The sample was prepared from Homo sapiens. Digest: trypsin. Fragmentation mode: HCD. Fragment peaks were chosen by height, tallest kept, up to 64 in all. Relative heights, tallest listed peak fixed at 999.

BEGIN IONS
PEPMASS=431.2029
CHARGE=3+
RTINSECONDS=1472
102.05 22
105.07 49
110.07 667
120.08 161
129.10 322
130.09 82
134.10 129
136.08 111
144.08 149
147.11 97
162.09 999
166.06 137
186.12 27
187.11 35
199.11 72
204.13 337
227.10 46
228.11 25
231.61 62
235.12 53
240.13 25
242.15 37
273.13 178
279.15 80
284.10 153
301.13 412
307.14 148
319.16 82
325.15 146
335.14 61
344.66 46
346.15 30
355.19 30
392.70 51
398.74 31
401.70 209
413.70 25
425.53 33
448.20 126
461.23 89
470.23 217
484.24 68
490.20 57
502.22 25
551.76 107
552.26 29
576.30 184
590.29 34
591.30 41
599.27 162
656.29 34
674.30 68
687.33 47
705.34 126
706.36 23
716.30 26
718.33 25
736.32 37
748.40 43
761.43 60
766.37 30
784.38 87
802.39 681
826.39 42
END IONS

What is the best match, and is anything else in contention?
[+42.0106]-FYHPEKEDGK [very high]

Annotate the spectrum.
102.05 -> E immonium, 110.07 -> H immonium, 120.08 -> F immonium, 129.10 -> y1-H2O+, 130.09 -> y1-NH3+, 136.08 -> Y immonium, 147.11 -> y1+, 162.09 -> a1+, 186.12 -> y2-H2O+, 187.11 -> y2-NH3+, 199.11 -> int. PE-CO, 204.13 -> y2+, 227.10 -> int. PE, 235.12 -> int. HP, 273.13 -> int. YH-CO, 301.13 -> int. YH, 319.16 -> y3+, 325.15 -> a2+, 335.14 -> b2-H2O+, 344.66 -> y6-NH3++, 355.19 -> int. PEK, 392.70 -> y7-H2O++, 401.70 -> y7++, 425.53 -> parent-NH3+++, 448.20 -> y4+, 461.23 -> y8-H2O++, 470.23 -> y8++, 484.24 -> int. PEKE, 490.20 -> b3+, 502.22 -> int. EKED, 551.76 -> y9++, 576.30 -> y5+, 599.27 -> int. PEKED, 656.29 -> int. PEKEDG, 687.33 -> y6-H2O+, 705.34 -> y6+, 716.30 -> b5+, 784.38 -> y7-H2O+, 802.39 -> y7+, 826.39 -> b6-H2O+